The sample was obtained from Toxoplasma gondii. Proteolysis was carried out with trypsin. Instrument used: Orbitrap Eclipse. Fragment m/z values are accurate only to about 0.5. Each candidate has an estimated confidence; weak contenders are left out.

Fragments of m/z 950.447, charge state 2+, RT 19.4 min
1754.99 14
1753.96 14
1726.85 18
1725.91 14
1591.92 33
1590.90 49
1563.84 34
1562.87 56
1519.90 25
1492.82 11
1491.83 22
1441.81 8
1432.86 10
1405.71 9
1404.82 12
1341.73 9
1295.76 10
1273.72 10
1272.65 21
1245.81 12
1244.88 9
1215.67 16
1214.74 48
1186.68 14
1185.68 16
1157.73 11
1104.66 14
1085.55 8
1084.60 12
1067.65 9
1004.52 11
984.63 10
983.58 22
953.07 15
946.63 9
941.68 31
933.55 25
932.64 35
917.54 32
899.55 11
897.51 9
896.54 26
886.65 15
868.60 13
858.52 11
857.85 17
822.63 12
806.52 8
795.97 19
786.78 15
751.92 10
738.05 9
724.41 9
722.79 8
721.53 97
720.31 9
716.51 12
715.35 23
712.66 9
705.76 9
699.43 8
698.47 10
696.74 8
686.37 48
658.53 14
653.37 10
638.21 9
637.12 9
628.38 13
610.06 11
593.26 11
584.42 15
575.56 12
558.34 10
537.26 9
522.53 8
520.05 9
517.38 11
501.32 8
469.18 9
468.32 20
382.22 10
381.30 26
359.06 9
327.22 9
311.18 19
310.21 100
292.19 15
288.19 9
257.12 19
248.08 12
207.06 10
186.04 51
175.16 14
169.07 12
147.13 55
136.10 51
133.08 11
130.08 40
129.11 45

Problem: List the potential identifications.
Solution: GQASDARPLSTTSC(+57.02)SAYK
Probability correct: 99%
Also possible: none in contention

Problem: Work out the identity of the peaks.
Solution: [(129.11, "y1-18"), (136.10, "imm Y"), (147.13, "y1"), (169.07, "b2-17"), (186.04, "b2"), (257.12, "b3"), (292.19, "y2-18"), (310.21, "y2"), (327.22, "b4-17"), (381.30, "y3"), (468.32, "y4"), (469.18, "y4 isotope"), (628.38, "y5"), (686.37, "b7"), (715.35, "y6"), (716.51, "y6 isotope"), (721.53, "y13^2+"), (822.63, "y15^2+"), (896.54, "b9"), (897.51, "b9 isotope"), (917.54, "y8"), (941.68, "p-18^2+"), (983.58, "b10"), (984.63, "b10 isotope"), (1004.52, "y9"), (1067.65, "b11-17"), (1084.60, "b11"), (1085.55, "b11 isotope"), (1185.68, "b12"), (1186.68, "b12 isotope"), (1214.74, "y11"), (1215.67, "y11 isotope"), (1272.65, "b13"), (1273.72, "b13 isotope"), (1432.86, "b14"), (1441.81, "y13"), (1590.90, "b16"), (1591.92, "b16 isotope"), (1753.96, "b17"), (1754.99, "b17 isotope")]

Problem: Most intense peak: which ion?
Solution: m/z 310.21 is assigned as y2, that is, the last 2 residues (YK), charge 1+.

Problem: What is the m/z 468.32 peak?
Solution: m/z: 468.32 | Ion: y4 | Description: the last 4 residues (SAYK), charge 1+

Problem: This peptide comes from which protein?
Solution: 3-oxoacyl-[acyl-carrier-protein] reductase (TGME49_217740, A0A125YUN8), residues 101 to 118.